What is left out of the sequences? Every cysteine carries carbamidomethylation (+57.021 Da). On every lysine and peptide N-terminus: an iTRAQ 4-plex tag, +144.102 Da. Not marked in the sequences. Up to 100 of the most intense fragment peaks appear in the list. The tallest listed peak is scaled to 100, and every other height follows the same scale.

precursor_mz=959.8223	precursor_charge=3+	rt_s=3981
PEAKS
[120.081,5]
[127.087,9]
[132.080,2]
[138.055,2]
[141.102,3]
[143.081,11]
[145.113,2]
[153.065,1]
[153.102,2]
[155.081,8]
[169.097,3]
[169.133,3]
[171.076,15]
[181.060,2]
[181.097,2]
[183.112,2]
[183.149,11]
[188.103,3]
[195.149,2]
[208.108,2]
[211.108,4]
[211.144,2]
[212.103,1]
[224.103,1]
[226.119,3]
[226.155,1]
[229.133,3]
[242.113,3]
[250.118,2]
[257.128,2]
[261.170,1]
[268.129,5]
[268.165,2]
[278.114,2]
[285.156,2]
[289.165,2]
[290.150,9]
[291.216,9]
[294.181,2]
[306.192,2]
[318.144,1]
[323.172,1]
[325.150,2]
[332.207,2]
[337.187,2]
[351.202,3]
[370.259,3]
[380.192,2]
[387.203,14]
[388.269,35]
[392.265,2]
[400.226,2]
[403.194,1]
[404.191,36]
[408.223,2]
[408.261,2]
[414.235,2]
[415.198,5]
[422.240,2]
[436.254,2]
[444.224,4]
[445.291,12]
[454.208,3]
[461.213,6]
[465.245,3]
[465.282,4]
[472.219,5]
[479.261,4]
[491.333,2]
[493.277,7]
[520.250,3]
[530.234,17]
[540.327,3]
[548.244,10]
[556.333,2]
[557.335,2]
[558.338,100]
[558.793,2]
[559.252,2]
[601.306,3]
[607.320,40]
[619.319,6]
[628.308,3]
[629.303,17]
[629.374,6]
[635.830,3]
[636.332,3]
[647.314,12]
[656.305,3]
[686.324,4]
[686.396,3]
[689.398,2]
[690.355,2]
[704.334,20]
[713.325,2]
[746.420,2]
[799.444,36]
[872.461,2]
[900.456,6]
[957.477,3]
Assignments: 120.081 immonium F, 127.087 int. GP-CO, 141.102 int. PA-CO, 143.081 int. P(ox)G-CO, 155.081 int. GP, 169.097 int. PA, 171.076 int. P(ox)G, 183.112 int. PP(ox)-CO, 183.149 int. PI-CO, 211.108 int. PP(ox), 211.144 int. PI, 226.119 int. GPA, 242.113 int. P(ox)GA, 261.170 a2, 268.129 int. GPP(ox), 268.165 int. GPI, 289.165 b2, 291.216 y1, 318.144 int. P(ox)GF, 323.172 int. PAGP, 325.150 int. GPP(ox)G, 351.202 int. PVGP, 370.259 y2-H2O, 388.269 y2, 400.226 y7^2+, 404.191 b3, 415.198 int. PP(ox)GF, 422.240 int. PVGPA, 436.254 int. PAGPI, 445.291 y3, 461.213 b4, 465.245 y8-NH3^2+, 479.261 int. PVGPAG, 493.277 int. PAGPIG, 520.250 a5, 530.234 b5-H2O, 540.327 y4-H2O, 548.244 b5, 558.338 y4, 558.793 y10^2+, 559.252 int. P(ox)GFP(ox)GA, 607.320 y11^2+, 619.319 a6, 629.303 b6-H2O, 629.374 y5, 635.830 y12^2+, 636.332 y12^2+ M+1, 647.314 b6, 686.324 b7-H2O, 686.396 y6, 704.334 b7, 799.444 y7, 872.461 a9, 900.456 b9, 957.477 b10
Assignment: GSDGSVGPVGPAGPIGSAGPP(ox)GFP(ox)GAP(ox)GPK 0.70; else none of these 0.30

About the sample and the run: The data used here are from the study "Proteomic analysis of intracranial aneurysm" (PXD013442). The origin of the sample is Homo sapiens. Sample conditions: material: brain vessel tissue; groups in itraq mix: control and three intracranial aneurysm subgroups (pooled). The proteins were cleaved with trypsin. How were the spectra acquired? On LTQ Orbitrap, using HCD.